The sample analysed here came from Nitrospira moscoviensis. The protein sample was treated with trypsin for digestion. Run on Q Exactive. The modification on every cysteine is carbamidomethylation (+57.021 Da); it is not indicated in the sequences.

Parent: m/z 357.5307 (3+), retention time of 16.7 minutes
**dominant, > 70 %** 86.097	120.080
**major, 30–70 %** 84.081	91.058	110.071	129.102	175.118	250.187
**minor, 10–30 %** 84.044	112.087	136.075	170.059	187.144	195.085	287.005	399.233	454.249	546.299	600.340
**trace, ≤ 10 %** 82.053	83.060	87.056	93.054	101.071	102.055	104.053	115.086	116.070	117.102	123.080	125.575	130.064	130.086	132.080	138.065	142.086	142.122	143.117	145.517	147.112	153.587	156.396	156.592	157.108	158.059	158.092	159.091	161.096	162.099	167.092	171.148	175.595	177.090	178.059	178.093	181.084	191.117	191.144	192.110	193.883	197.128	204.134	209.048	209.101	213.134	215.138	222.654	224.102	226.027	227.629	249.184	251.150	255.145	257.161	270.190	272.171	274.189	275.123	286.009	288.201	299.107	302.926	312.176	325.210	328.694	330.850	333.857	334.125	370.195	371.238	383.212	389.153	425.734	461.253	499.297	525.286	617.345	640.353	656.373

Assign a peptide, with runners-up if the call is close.
RIEFAAAHR, probability 0.99

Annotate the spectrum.
175.118 is y1, 312.176 is y2, 156.592 is y2++, 383.212 is y3, 192.110 is y3++, 454.249 is y4, 227.629 is y4++, 525.286 is y5, 270.190 is b2, 399.233 is b3, 546.299 is b4, 157.108 is y1-H2O, 158.092 is y1-NH3, 191.117 is b3-H2O++, 371.238 is a3, 84.044 is Imm-E-H2O, 86.097 is Imm-L/I, 102.055 is Imm-E, 110.071 is Imm-H, 112.087 is Imm-R-NH3, 120.080 is Imm-F

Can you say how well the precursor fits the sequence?
Taking 357.5333 as the calculated m/z, the error equals -7.3 ppm.